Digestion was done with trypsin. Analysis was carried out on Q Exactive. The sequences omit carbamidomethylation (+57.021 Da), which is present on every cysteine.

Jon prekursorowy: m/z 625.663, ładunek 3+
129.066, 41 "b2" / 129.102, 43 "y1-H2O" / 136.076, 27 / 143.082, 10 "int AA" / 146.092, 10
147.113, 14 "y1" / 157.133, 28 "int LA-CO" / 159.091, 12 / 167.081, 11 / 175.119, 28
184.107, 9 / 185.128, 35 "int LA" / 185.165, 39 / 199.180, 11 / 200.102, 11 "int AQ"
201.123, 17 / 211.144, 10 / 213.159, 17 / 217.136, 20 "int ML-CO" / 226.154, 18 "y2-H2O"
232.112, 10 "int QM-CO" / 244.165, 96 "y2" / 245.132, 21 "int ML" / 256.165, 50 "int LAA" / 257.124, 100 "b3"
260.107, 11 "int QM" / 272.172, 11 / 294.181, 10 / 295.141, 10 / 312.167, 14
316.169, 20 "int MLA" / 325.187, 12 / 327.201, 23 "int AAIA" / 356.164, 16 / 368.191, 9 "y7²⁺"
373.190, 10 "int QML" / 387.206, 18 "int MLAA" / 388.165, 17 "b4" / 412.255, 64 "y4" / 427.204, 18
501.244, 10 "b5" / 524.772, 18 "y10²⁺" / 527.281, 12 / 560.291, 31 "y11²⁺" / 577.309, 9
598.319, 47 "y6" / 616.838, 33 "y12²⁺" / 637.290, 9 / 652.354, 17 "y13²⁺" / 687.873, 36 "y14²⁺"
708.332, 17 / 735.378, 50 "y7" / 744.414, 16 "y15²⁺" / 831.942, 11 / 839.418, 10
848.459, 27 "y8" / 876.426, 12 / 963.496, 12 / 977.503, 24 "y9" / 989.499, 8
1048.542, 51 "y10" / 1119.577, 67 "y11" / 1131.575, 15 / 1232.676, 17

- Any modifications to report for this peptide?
  No modification to report.

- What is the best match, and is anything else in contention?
  GAQMLAAIAAELHGEPAPK
Assignment confidence: 0.99

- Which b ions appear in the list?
  b2, b3, b4 and b5.

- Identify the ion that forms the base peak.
  m/z 257.124, ion b3, the first 3 residues (GAQ), charge 1+.

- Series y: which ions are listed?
  y1, y2, y4, y6, y7, y8, y9, y10, y11, y12, y13, y14 and y15.